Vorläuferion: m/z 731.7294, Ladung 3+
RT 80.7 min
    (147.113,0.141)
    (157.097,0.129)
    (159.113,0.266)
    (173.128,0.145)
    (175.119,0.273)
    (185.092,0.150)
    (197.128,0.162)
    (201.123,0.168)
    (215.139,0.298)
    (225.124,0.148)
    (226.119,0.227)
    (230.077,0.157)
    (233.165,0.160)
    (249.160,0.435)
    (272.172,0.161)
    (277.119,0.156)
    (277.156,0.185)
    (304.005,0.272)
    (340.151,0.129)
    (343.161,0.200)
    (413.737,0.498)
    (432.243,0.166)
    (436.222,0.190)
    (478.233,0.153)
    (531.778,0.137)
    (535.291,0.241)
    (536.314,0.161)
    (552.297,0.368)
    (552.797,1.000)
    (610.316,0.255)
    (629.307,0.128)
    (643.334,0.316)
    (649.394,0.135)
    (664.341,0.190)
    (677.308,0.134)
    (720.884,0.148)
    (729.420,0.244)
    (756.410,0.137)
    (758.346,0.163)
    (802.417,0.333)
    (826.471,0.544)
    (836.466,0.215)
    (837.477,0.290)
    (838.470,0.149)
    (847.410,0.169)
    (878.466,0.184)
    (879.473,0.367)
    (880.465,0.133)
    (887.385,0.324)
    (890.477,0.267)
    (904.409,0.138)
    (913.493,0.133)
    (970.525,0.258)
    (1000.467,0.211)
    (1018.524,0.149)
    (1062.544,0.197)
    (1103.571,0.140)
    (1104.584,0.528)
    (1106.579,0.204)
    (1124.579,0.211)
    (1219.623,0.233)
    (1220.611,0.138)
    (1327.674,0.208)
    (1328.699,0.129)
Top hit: TPSPLVLEGTEVGSPPLSPSTK
Confidence in the match: 90%
Next best: none found
Calculated mass: 2192.1576 Da; Bond coverage: 8 of 21; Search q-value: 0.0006; Precursor neutral mass: 2192.166 Da; Order taken from the database: T1-E8, G9-E11, P16-S18, P19-T21
Fragment matches:
  147.11 y1
  413.74 y8++
  432.24 y4
  535.29 y11++
  729.42 y7
  826.47 y8
  837.48 b8
  913.49 y9
  970.53 y10
  1106.58 b11-H2O
  1124.58 b11
Probably co-isolated: GEFELEEFYSGR, 2+, precursor 731.83. Ions: y1 175.12, y5 629.31, y6 758.35, y7 887.39, y8 1000.47

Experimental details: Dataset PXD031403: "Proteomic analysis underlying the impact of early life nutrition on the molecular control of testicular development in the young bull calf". Sample source (organism): Bos taurus. Conditions of this sample: material: testes parenchyma. Protein cleavage by trypsin. Which instrument and fragmentation? Q Exactive and HCD.